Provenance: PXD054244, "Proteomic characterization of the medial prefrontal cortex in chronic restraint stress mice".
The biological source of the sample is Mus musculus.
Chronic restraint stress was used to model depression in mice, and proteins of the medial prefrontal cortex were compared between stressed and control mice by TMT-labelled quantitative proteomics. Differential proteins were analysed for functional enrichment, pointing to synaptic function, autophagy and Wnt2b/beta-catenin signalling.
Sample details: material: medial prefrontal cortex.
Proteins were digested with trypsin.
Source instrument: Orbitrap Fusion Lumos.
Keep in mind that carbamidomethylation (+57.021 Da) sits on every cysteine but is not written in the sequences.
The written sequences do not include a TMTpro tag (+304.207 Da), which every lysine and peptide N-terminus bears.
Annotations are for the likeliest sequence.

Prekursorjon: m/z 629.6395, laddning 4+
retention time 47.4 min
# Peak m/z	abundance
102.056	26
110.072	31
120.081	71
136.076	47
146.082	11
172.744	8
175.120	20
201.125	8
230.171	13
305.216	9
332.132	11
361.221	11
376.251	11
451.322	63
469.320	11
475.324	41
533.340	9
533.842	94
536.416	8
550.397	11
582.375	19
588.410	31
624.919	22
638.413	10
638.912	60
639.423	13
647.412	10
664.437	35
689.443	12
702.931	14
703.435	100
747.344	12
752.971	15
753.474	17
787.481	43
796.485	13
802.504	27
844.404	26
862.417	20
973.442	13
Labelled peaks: 451.322 y1 | 550.397 y2 | 664.437 y3 | 469.320 b3++ | 533.842 b4++ | 582.375 b5++ | 638.912 b6++ | 703.435 b7++ | 752.971 b8++ | 796.485 b9++ | 647.412 y3-NH3 | 787.481 b9-H2O++ | 201.125 internal LS | 102.056 imm(E) | 120.081 imm(F) | 305.216 cleaved tag | 753.474 b8++ iso1
Ranked matches:
1) KLSEPLEVSFINVK - 99%
Calculated mass: 2514.5243 Da | Share of listed intensity explained: 59% | Species: Mus musculus